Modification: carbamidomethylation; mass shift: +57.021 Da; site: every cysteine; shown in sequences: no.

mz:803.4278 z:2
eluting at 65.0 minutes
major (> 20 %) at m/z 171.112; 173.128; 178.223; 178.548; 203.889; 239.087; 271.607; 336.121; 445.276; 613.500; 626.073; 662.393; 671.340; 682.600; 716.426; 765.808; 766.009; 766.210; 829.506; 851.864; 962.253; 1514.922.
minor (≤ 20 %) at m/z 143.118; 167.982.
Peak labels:
* 445.276 = y(4)
* 716.426 = y(7)
* 829.506 = y(8)
* 336.121 = b(3)
ID: STM(ox)VNDILATVLANK 90%
Formula: C68H120N18O24S | Calculated mass: 1604.8444 Da | Precursor mass error: -2.1 ppm | Backbone bonds with an ion: 4 of 14 | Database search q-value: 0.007 | From protein: UvrABC system protein A (uvrA, A0QYW4) | Protein positions: 658-672 | Protein's organism: Mycolicibacterium smegmatis | Neutral mass: 1604.841 Da

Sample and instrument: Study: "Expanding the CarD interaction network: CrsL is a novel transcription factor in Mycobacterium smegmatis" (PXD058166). The biological source of the sample is Mycolicibacterium smegmatis. Conditions of this sample: material: cells; genotype: CarD-FLAG; treatment: anhydrotetracycline induction; dose: 1 ng/mL anhydrotetracycline; time: exponential phase (6 h); medium: Middlebrook 7H9 with 0.2% glycerol and 0.05% Tween 80; extract: anti-FLAG immunoprecipitation eluate. Digestion enzyme: trypsin. Measured on Orbitrap Fusion Lumos (HCD).